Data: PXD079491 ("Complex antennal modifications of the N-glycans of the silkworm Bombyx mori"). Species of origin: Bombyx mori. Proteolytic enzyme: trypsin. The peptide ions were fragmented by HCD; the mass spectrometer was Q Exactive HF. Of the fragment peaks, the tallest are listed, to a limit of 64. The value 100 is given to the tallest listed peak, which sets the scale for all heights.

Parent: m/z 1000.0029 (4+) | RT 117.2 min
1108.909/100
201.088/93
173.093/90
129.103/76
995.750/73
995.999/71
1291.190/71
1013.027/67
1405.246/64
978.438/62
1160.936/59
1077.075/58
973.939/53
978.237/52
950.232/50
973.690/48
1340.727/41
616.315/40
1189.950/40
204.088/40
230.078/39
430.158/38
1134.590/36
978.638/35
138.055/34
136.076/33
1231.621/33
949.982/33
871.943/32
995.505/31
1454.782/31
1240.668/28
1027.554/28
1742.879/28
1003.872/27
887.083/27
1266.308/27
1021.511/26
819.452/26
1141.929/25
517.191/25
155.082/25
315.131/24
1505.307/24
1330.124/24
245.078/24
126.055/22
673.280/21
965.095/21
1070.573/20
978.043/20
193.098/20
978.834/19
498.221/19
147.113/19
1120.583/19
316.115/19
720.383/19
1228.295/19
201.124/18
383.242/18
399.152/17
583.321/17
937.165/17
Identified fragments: y1 147.11, y3 383.24, y5 583.32, y6 720.38, y7 819.45, y9 1021.51, y10 1120.58, y16 1742.88, y16^2+ 871.94, y19^2+ 1013.03, y20^2+ 1077.08, y21^2+ 1134.59, y23^2+ 1240.67, y24^2+ 1291.19, y25^2+ 1340.73, y26^2+ 1405.25, y26^3+ 937.17, y27^2+ 1454.78, y28^2+ 1505.31, y28^3+ 1003.87, y29^3+ 1027.55, y30^3+ 1070.57, y31^3+ 1108.91, y32^3+ 1141.93, y33^3+ 1160.94, y34^3+ 1189.95, y35^3+ 1228.30, y36^3+ 1266.31, y36^4+ 949.98, b2 201.09, b3 315.13, b4 430.16, b5 517.19, b7 673.28, y1-18 129.10, y11-18 1231.62, y11-18^2+ 616.32, a2 173.09, p-18^4+ 995.51, p-17^4+ 995.75, internal PG 155.08, internal TV 201.12, internal ND 230.08, internal DE 245.08, internal DEA 316.12, y36^4+ isotope 950.23, p-17^4+ isotope 996.00
Rank 1: AENDSGVDEATVEVTVLDKPGKPEGPLEVSDVHAEHVK (firm, 99%)
Mods: none; Calculated monoisotopic mass: 3995.9600 Da; Matched intensity: 77%; Bonds covered: 25 of 37; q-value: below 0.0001; Protein: Hemolin (A0A8R2M820); Taxon: Bombyx mori; Neutral mass: 3995.982 Da